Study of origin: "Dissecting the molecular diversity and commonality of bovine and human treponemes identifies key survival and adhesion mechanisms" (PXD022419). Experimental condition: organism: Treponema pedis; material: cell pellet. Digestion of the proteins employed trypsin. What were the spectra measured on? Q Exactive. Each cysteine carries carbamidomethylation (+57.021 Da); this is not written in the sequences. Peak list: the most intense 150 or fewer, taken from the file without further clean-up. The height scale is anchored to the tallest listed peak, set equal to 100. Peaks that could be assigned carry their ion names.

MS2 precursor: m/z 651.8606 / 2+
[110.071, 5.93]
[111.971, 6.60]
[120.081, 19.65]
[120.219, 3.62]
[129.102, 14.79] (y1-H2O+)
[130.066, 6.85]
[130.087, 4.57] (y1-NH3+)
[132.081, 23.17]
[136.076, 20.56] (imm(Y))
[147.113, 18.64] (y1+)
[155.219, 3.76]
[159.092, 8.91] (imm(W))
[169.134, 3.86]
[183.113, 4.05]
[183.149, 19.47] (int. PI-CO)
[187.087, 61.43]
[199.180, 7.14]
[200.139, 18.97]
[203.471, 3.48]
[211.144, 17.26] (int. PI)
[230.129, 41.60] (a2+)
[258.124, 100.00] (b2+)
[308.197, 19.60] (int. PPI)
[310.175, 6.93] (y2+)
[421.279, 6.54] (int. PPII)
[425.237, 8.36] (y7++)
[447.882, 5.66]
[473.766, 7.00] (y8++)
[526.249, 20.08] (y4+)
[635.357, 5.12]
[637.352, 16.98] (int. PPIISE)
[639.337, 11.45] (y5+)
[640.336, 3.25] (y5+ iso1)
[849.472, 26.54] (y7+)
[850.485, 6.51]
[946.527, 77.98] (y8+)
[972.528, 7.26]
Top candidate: AWVPPIISEYK (99%)
Modifications: none
Elemental formula: C64H95N13O16
Mass error: +3.6 ppm
Matched intensity: 70%
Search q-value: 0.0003
Source protein: N-acetyltransferase domain-containing protein (TPE_2317, S6A4U5)
Residues: 31-41
Stretches of unproven order: A1-W2, P5-I6, S8-E9